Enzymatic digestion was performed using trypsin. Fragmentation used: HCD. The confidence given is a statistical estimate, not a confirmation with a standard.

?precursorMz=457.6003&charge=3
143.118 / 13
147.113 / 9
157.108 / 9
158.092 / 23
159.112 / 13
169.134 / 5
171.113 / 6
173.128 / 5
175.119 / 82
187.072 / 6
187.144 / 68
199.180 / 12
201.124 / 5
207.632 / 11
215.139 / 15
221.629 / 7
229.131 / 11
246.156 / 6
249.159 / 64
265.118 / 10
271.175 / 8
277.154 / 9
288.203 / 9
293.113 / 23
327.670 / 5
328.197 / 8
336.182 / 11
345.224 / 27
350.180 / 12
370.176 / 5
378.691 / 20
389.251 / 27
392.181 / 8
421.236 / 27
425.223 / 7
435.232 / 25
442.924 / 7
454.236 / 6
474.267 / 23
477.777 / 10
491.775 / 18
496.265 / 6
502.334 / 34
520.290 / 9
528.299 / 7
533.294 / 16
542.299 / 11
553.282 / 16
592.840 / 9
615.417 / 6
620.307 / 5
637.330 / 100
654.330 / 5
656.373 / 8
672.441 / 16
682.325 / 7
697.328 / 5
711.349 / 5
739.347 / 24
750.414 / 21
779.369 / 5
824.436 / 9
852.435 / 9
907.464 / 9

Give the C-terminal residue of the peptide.
Arginine [R].

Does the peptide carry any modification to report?
No reportable modification.

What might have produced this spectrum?
RREAGEGLLTLR, 0.99

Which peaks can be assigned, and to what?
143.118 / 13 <internal GL-CO>
147.113 / 9 <unassigned>
157.108 / 9 <b2^2>
158.092 / 23 <y1-NH3>
159.112 / 13 <unassigned>
169.134 / 5 <unassigned>
171.113 / 6 <internal GL>
173.128 / 5 <unassigned>
175.119 / 82 <y1>
187.072 / 6 <internal GE>
187.144 / 68 <internal LT-CO>
199.180 / 12 <unassigned>
201.124 / 5 <unassigned>
207.632 / 11 <unassigned>
215.139 / 15 <internal LT>
221.629 / 7 <b3^2>
229.131 / 11 <unassigned>
246.156 / 6 <unassigned>
249.159 / 64 <unassigned>
265.118 / 10 <unassigned>
271.175 / 8 <y2-NH3>
277.154 / 9 <unassigned>
288.203 / 9 <y2>
293.113 / 23 <unassigned>
327.670 / 5 <unassigned>
328.197 / 8 <unassigned>
336.182 / 11 <unassigned>
345.224 / 27 <unassigned>
350.180 / 12 <b6^2>
370.176 / 5 <b7-NH3^2>
378.691 / 20 <b7^2>
389.251 / 27 <y3>
392.181 / 8 <unassigned>
421.236 / 27 <unassigned>
425.223 / 7 <b3-NH3>
435.232 / 25 <b8^2>
442.924 / 7 <unassigned>
454.236 / 6 <unassigned>
474.267 / 23 <unassigned>
477.777 / 10 <unassigned>
491.775 / 18 <b9^2>
496.265 / 6 <b4-NH3>
502.334 / 34 <y4>
520.290 / 9 <unassigned>
528.299 / 7 <unassigned>
533.294 / 16 <b10-H2O^2>
542.299 / 11 <b10^2>
553.282 / 16 <b5-NH3>
592.840 / 9 <unassigned>
615.417 / 6 <y5>
620.307 / 5 <unassigned>
637.330 / 100 <unassigned>
654.330 / 5 <unassigned>
656.373 / 8 <unassigned>
672.441 / 16 <y6>
682.325 / 7 <b6-NH3>
697.328 / 5 <unassigned>
711.349 / 5 <unassigned>
739.347 / 24 <b7-NH3>
750.414 / 21 <unassigned>
779.369 / 5 <unassigned>
824.436 / 9 <unassigned>
852.435 / 9 <b8-NH3>
907.464 / 9 <unassigned>
Probably co-isolated: YLYEVAR (2+, m/z 457.24): y2 246.156, b2 277.154, y3 345.224, y4 474.267, y5 637.330, y6 750.414